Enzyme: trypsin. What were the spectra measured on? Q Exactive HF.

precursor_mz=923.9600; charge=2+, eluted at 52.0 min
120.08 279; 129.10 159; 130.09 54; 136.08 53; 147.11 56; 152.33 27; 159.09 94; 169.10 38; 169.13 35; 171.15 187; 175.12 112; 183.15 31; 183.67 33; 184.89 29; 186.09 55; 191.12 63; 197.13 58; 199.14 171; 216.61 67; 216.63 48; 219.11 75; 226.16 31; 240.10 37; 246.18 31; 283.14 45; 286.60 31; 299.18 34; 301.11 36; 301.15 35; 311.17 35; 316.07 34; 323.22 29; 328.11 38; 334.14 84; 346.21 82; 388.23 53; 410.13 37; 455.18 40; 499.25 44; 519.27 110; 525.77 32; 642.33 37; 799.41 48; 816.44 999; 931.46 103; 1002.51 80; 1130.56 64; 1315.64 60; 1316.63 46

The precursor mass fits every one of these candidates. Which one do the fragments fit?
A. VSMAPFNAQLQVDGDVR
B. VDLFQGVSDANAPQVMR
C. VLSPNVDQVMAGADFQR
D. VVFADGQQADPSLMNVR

It's D: VVFADGQQADPSLMNVR. The b and y ions that match come to 1 for A, 1 for B, 1 for C and 10 for D.

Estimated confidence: 99%
Fragment matches: 120.08 is F immonium; 171.15 is a2; 175.12 is y1; 186.09 is internal-GQ; 191.12 is internal-FA-28; 199.14 is b2; 219.11 is internal-FA; 301.11 is internal-DGQ; 334.14 is internal-FAD; 346.21 is b3; 388.23 is y3; 519.27 is y4; 642.33 is internal-PSLMNV; 799.41 is y7-17; 816.44 is y7; 931.46 is y8; 1002.51 is y9; 1130.56 is y10; 1315.64 is y12